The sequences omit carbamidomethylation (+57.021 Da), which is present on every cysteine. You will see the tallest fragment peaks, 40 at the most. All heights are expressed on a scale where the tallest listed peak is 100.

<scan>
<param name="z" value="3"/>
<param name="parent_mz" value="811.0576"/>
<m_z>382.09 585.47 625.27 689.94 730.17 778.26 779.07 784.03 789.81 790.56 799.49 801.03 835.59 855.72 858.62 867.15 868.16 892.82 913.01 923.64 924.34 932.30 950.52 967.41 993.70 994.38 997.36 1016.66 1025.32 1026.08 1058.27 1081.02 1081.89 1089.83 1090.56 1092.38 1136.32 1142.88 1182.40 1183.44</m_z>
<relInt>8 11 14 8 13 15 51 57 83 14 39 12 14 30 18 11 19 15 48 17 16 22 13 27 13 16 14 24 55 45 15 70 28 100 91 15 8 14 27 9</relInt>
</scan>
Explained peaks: 382.09 -> b3; 585.47 -> y5; 625.27 -> y11++; 689.94 -> y12++; 858.62 -> b15++; 868.16 -> y15++; 932.30 -> y16++; 967.41 -> b17++; 997.36 -> y17++; 1016.66 -> y18-H2O++; 1025.32 -> y18++; 1089.83 -> y19++; 1092.38 -> b19++; 1142.88 -> b20++; 1182.40 -> b10; 1183.44 -> b10 M+1
First choice: [Delta:H(2)C(2)]-LLEGEESRLESGM[Oxidation]QNMSIHTK [75%] / [Delta:H(2)C(2)]-LLEGEESRLESGMQNM[Oxidation]SIHTK [10%] / something unlisted [15%]

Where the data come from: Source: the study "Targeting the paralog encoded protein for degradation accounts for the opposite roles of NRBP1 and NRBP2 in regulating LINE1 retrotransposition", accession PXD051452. Species of origin: Homo sapiens. The sample: strain: MCF-7; material: cells; extract: immunoprecipitate, in-gel trypsin digest. Proteolysis: trypsin. The fragment scans are low resolution (about ±0.5 m/z).